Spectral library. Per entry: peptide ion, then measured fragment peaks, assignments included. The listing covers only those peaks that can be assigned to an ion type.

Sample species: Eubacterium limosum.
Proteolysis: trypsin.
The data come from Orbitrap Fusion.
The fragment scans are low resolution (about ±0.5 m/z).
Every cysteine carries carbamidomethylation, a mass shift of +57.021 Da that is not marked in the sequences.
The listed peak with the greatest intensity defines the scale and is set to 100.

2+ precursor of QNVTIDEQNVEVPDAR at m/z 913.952
<pre>
mz[361.3]=6 "y3"
mz[458.2]=100 "y4"
mz[459.1]=27 "y4 M+1"
mz[556.3]=15 "b5"
mz[557.4]=24 "y5"
mz[558.4]=7 "y5 M+1"
mz[636.4]=7 "y11++"
mz[671.2]=8 "b6"
mz[686.3]=33 "y6"
mz[687.5]=14 "y6 M+1"
mz[850.2]=5 "y15++"
mz[899.4]=10 "y8"
mz[905.2]=45 "prec-H2O++"
mz[905.9]=13 "prec-NH3++"
mz[1027.4]=11 "y9"
mz[1028.4]=7 "y9 M+1"
mz[1124.4]=30 "b10-NH3"
mz[1125.4]=25 "b10-NH3 M+1"
mz[1141.5]=14 "b10"
mz[1156.6]=14 "y10"
mz[1157.5]=7 "y10 M+1"
mz[1253.5]=14 "b11-NH3 or y11-H2O"
mz[1270.5]=25 "b11"
mz[1271.6]=50 "y11"
mz[1272.5]=30 "y11 M+1"
mz[1351.5]=18 "b12-H2O"
mz[1369.6]=80 "b12"
mz[1485.8]=9 "y13"
</pre>
Reliability: almost certain, 99%

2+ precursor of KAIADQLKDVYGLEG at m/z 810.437
<pre>
mz[499.3]=16 "b5"
mz[708.5]=100 "b13++"
mz[740.4]=28 "b7"
mz[741.6]=16 "b7 M+1"
mz[772.9]=69 "b14++"
mz[801.4]=53 "prec-H2O++"
mz[868.4]=15 "b8"
mz[983.5]=16 "b9"
mz[1082.5]=26 "b10"
mz[1104.5]=9 "y10-NH3"
mz[1121.6]=10 "y10"
mz[1122.6]=8 "y10 M+1"
mz[1245.6]=23 "b11"
mz[1246.6]=16 "b11 M+1"
</pre>
Reliability: almost certain, 99%

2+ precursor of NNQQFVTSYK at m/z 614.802
<pre>
mz[229.1]=14 "b2"
mz[299.1]=15 "y5++"
mz[340.1]=12 "b3-NH3"
mz[397.2]=33 "y3"
mz[485.4]=14 "b4"
mz[498.3]=60 "y4"
mz[499.3]=19 "y4 M+1"
mz[557.8]=34 "y9++"
mz[605.5]=100 "prec-H2O++"
mz[632.3]=17 "b5"
mz[703.3]=12 "a6"
mz[731.4]=19 "b6"
mz[744.4]=33 "y6"
mz[745.3]=20 "y6 M+1"
mz[872.5]=37 "y7"
mz[1000.5]=37 "y8"
</pre>
Reliability: almost certain, 99%

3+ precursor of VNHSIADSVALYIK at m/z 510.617
<pre>
mz[260.1]=2 "y2"
mz[369.2]=9 "b7++"
mz[397.2]=6 "y7++"
mz[403.8]=9 "b8-H2O++"
mz[412.9]=12 "b8++"
mz[423.2]=11 "y3"
mz[424.2]=3 "y3 M+1"
mz[453.4]=50 "b9-H2O++"
mz[462.2]=58 "b9++"
mz[488.7]=9 "b10-H2O++"
mz[497.9]=21 "b10++"
mz[504.8]=45 "prec-H2O+++"
mz[536.3]=19 "y4"
mz[537.3]=5 "y4 M+1"
mz[551.3]=4 "b5"
mz[607.3]=100 "y5"
mz[608.3]=37 "y5 M+1"
mz[622.3]=5 "b6"
mz[635.9]=6 "b12++"
mz[649.7]=8 "y12-H2O++"
mz[692.4]=8 "b13++"
mz[706.4]=7 "y6"
mz[707.4]=4 "y6 M+1"
mz[737.3]=4 "b7"
mz[793.5]=5 "y7"
mz[794.5]=3 "y7 M+1"
mz[824.4]=6 "b8"
mz[825.4]=3 "b8 M+1"
mz[908.6]=3 "y8"
</pre>
Reliability: almost certain, 99%